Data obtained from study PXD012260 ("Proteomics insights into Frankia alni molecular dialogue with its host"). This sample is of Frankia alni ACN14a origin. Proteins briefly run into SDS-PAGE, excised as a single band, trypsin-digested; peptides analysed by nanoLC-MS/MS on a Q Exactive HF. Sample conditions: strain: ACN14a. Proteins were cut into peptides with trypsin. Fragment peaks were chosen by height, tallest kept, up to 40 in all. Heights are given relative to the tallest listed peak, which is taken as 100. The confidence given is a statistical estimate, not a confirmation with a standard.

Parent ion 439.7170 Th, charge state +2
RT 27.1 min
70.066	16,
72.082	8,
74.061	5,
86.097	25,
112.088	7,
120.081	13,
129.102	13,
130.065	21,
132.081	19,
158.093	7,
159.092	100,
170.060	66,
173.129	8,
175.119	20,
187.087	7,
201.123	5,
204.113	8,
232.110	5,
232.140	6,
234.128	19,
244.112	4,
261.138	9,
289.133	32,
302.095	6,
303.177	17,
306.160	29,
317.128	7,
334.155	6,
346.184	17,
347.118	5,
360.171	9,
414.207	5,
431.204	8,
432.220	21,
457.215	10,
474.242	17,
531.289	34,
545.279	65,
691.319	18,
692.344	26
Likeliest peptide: WFAQGGGR
Confidence in the match: confident, 99%
Mods: none | Error: -0.0 ppm | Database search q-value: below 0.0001 | Protein: Sugar-phosphate dehydrogenase (FRAAL4438, Q0RHE9) | Protein positions: 77-84 | Species: Frankia alni | Measured neutral mass: 877.419 Da
Peak identities:
- immonium R-NH3, 112.09
- immonium F, 120.08
- y1-NH3, 158.09
- immonium W, 159.09
- y1, 175.12
- y2, 232.14
- a2, 306.16
- b2, 334.16
- y4, 346.18
- precursor-NH3 2+, 431.20
- y5-NH3, 457.22
- y5, 474.24
- y6, 545.28
- y7, 692.34
Further peaks fit a co-eluting peptide: WC(cam)VEAGR (2+, m/z 439.20): y3 303.18, b2 347.12, y4 432.22, y5 531.29, y6 691.32